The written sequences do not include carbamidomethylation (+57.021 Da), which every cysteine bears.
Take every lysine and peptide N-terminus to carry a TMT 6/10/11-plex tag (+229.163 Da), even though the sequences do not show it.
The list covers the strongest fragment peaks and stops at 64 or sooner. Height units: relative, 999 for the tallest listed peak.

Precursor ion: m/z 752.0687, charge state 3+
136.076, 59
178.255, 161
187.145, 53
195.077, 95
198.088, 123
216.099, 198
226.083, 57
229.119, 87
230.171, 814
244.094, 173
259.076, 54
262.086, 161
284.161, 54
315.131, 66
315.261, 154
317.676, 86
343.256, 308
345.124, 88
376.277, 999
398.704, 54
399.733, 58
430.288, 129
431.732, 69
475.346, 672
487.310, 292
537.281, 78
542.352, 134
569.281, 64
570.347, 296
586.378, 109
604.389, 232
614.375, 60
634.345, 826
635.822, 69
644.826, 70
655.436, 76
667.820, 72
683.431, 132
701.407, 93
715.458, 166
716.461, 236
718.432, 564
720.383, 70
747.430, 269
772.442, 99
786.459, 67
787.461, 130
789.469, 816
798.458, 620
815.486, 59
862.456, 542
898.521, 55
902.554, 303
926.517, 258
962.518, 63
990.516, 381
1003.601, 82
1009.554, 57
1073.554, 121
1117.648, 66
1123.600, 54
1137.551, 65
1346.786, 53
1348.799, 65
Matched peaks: 376.277 (y1) | 475.346 (y2) | 604.389 (y3) | 718.432 (y4) | 789.469 (y5) | 902.554 (y6) | 1003.601 (y7) | 1117.648 (y8) | 343.256 (b1) | 430.288 (b2) | 487.310 (b3) | 634.345 (b4) | 747.430 (b5) | 862.456 (b6) | 990.516 (b7) | 1137.551 (b8) | 586.378 (y3-18) | 701.407 (y4-17) | 772.442 (y5-17) | 570.347 (b4-64) | 683.431 (b5-64) | 798.458 (b6-64) | 926.517 (b7-64) | 1073.554 (b8-64) | 315.261 (a1) | 962.518 (a7) | 198.088 (internal NT-18) | 216.099 (internal NT) | 229.119 (internal ID) | 244.094 (internal DQ) | 262.086 (internal M(ox)N) | 315.131 (internal ANE) | 230.171 (intact tag)
Rank 1: LSGM(ox)IDQM(ox)NTLANEVK (very high)
Mods: oxidation on M4 and oxidation on M8; Theoretical neutral mass: 2253.1751 Da; Backbone bonds with an ion: 15 of 15; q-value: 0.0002; Protein: ATP-dependent endonuclease of the OLD family-like protein (Dhaf_4449, B8FVQ2); Taxon: Desulfitobacterium hafniense; Stretches of unproven order: none

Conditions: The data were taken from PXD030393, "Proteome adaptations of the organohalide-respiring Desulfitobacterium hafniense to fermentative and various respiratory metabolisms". The biological material was derived from Desulfitobacterium hafniense DCB-2. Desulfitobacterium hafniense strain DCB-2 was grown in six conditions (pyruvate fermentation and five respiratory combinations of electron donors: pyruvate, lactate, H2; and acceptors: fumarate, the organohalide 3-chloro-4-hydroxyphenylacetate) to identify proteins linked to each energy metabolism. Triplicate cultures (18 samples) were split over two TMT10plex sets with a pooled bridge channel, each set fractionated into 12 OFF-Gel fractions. Conditions of this sample: strain: DCB-2; material: cells; extract: OFF-Gel peptide fraction; fraction: 02. The proteins were cleaved with trypsin. Instrument: Orbitrap Fusion Lumos, HCD.